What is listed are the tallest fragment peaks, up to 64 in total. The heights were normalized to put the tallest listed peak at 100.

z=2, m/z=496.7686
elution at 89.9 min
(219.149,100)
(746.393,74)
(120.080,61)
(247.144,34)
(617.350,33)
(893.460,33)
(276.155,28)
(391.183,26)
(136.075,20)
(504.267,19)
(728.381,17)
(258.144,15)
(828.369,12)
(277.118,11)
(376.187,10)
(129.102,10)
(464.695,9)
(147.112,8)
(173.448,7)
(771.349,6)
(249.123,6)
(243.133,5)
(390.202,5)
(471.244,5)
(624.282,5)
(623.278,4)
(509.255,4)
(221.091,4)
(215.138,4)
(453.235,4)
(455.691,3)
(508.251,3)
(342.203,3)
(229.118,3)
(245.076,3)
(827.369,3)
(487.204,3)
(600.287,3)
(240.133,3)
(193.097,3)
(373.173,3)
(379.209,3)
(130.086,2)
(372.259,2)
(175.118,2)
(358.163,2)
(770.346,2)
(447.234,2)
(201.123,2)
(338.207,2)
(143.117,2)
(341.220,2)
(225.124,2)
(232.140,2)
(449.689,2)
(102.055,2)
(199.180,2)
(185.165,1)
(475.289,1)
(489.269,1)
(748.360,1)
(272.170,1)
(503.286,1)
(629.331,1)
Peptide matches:
  VFELIDEK [almost certain, 99%]
Explained intensity: 82%
Cleavages seen: 7 of 7
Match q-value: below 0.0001
Identified fragments:
  102.055 imm. E
  120.080 imm. F
  129.102 y1-18
  130.086 y1-17
  147.112 y1
  201.123 internal ID-28
  215.138 internal EL-28
  219.149 a2
  225.124 internal EL-18
  229.118 internal ID
  243.133 internal EL
  245.076 internal DE
  247.144 b2
  249.123 internal FE-28
  258.144 y2-18
  276.155 y2
  277.118 internal FE
  342.203 internal LID
  358.163 internal IDE
  373.173 y3-18
  376.187 b3
  390.202 internal FEL
  391.183 y3
  447.234 y7^2
  471.244 internal ELID
  489.269 b4
  503.286 internal FELI
  504.267 y4
  617.350 y5
  728.381 y6-18
  746.393 y6
  893.460 y7
Probably co-isolated: YGFDEFGR, charge 2, m/z 495.72; its peaks: y1 175.118, b2 221.091, y2 232.140, y3 379.209, y4 508.251, y5 623.278, y6 770.346, y7 827.369

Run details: Sample conditions: material: cell lysate; treatment: vehicle (DMSO); time: 4 h. Proteins were digested with trypsin. Recorded on Orbitrap Fusion.